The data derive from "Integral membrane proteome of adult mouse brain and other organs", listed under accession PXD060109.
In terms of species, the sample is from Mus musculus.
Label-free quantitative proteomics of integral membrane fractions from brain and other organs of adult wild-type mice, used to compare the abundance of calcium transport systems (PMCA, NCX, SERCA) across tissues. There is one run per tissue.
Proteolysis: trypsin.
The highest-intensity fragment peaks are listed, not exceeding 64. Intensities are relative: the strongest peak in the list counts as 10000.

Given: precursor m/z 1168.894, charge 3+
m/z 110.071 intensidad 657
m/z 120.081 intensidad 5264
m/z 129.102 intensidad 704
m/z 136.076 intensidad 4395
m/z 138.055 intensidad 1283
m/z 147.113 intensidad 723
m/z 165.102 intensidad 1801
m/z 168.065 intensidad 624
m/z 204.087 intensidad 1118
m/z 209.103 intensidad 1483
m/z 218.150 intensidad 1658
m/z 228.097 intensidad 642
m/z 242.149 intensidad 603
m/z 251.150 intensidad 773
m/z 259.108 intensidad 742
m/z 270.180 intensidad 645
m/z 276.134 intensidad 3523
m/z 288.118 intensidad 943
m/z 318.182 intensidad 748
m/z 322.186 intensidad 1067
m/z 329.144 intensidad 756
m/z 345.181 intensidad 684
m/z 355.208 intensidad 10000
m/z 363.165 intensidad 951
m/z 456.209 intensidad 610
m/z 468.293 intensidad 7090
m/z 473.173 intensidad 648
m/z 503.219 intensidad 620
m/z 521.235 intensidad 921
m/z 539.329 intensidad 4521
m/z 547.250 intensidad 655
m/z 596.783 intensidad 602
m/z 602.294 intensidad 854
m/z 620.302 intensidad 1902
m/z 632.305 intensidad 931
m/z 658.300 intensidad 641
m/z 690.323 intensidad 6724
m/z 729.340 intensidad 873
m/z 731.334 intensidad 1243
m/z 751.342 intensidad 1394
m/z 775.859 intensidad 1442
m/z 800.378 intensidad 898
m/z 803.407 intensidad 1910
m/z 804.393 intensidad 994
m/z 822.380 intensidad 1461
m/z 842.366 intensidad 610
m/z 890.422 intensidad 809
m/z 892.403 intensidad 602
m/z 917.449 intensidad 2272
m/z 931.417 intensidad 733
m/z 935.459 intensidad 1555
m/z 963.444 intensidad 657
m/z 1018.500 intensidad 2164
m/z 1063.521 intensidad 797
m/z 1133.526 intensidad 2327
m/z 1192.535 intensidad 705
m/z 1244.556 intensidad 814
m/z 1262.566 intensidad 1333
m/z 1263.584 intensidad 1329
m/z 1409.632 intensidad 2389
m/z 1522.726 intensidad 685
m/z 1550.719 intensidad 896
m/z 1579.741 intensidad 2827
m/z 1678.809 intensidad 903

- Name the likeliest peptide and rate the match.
  FQSSAVMALQEASEAYLVGLFEDTNLC(triox)AIHAK [90%]

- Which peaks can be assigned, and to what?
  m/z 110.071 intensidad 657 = Imm-H
m/z 120.081 intensidad 5264 = Imm-F
m/z 129.102 intensidad 704 = y1-H2O
m/z 136.076 intensidad 4395 = Imm-Y
m/z 138.055 intensidad 1283 = ?
m/z 147.113 intensidad 723 = y1
m/z 165.102 intensidad 1801 = ?
m/z 168.065 intensidad 624 = ?
m/z 204.087 intensidad 1118 = ?
m/z 209.103 intensidad 1483 = internal HA
m/z 218.150 intensidad 1658 = y2
m/z 228.097 intensidad 642 = ?
m/z 242.149 intensidad 603 = internal LQ
m/z 251.150 intensidad 773 = internal IH
m/z 259.108 intensidad 742 = b2-NH3
m/z 270.180 intensidad 645 = internal LVG
m/z 276.134 intensidad 3523 = b2
m/z 288.118 intensidad 943 = internal EAS
m/z 318.182 intensidad 748 = internal GLF
m/z 322.186 intensidad 1067 = internal AIH
m/z 329.144 intensidad 756 = internal QEA
m/z 345.181 intensidad 684 = ?
m/z 355.208 intensidad 10000 = y3
m/z 363.165 intensidad 951 = b3
m/z 456.209 intensidad 610 = ?
m/z 468.293 intensidad 7090 = y4
m/z 473.173 intensidad 648 = ?
m/z 503.219 intensidad 620 = b5-H2O
m/z 521.235 intensidad 921 = b5
m/z 539.329 intensidad 4521 = y5
m/z 547.250 intensidad 655 = ?
m/z 596.783 intensidad 602 = ?
m/z 602.294 intensidad 854 = b6-H2O
m/z 620.302 intensidad 1902 = b6
m/z 632.305 intensidad 931 = ?
m/z 658.300 intensidad 641 = ?
m/z 690.323 intensidad 6724 = y6
m/z 729.340 intensidad 873 = ?
m/z 731.334 intensidad 1243 = ?
m/z 751.342 intensidad 1394 = b7
m/z 775.859 intensidad 1442 = ?
m/z 800.378 intensidad 898 = ?
m/z 803.407 intensidad 1910 = y7
m/z 804.393 intensidad 994 = ?
m/z 822.380 intensidad 1461 = b8
m/z 842.366 intensidad 610 = ?
m/z 890.422 intensidad 809 = ?
m/z 892.403 intensidad 602 = ?
m/z 917.449 intensidad 2272 = y8
m/z 931.417 intensidad 733 = ?
m/z 935.459 intensidad 1555 = b9
m/z 963.444 intensidad 657 = ?
m/z 1018.500 intensidad 2164 = y9
m/z 1063.521 intensidad 797 = b10
m/z 1133.526 intensidad 2327 = y10
m/z 1192.535 intensidad 705 = ?
m/z 1244.556 intensidad 814 = y11-H2O
m/z 1262.566 intensidad 1333 = y11
m/z 1263.584 intensidad 1329 = ?
m/z 1409.632 intensidad 2389 = y12
m/z 1522.726 intensidad 685 = y13
m/z 1550.719 intensidad 896 = b15
m/z 1579.741 intensidad 2827 = y14
m/z 1678.809 intensidad 903 = y15